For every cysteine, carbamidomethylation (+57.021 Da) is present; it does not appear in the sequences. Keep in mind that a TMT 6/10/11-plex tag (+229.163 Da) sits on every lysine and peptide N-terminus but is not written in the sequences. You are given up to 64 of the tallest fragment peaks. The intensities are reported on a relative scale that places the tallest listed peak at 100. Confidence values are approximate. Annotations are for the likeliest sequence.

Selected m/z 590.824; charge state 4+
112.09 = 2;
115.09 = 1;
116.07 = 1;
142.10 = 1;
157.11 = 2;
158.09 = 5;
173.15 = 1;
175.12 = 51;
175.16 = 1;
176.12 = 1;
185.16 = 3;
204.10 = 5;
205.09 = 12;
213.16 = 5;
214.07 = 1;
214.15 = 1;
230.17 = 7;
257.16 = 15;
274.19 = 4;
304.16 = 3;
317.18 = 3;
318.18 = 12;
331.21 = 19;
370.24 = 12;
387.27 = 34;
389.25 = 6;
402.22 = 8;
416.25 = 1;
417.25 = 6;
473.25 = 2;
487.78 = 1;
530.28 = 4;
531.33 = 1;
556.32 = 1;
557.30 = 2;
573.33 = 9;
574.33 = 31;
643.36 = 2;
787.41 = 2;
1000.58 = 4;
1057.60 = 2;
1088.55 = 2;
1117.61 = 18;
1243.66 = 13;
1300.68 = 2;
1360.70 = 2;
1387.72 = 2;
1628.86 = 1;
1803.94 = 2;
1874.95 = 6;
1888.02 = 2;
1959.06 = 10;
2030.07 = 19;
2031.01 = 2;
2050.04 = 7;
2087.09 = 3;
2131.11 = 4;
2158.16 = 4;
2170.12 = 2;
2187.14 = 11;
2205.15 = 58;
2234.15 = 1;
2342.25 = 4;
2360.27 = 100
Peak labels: 112.09 = imm R-NH3, 157.11 = y1-H2O+, 158.09 = y1-NH3+, 175.12 = y1+, 230.17 = whole tag, 257.16 = y2-NH3+, 274.19 = y2+, 331.21 = y3+, 402.22 = b2+, 473.25 = b3+, 530.28 = b4+, 643.36 = internal-P(+15.99)GKD, 1000.58 = b6+, 1057.60 = b7+, 1117.61 = y9+, 1243.66 = b9+, 1300.68 = b10+, 1360.70 = y12+, 1387.72 = b11+, 1888.02 = y15+, 1959.06 = y16+, 2030.07 = b15+, 2087.09 = b16+, 2360.27 = parent+
Proposed peptide: GDAGP(+15.99)KGADGSP(+15.99)GKDGVR [75%]

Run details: The sample analysed here came from Homo sapiens. Conditions of this sample: material: esophageal biopsy; multiplexed: Barrett's esophagus, paired adjacent normal and non-Barrett's control biopsies. Enzyme used for proteolysis: trypsin. Mass spectrometer: Q Exactive HF-X. The peak lists were processed by MaxQuant, which moves fragments of known charge to their 1+ m/z.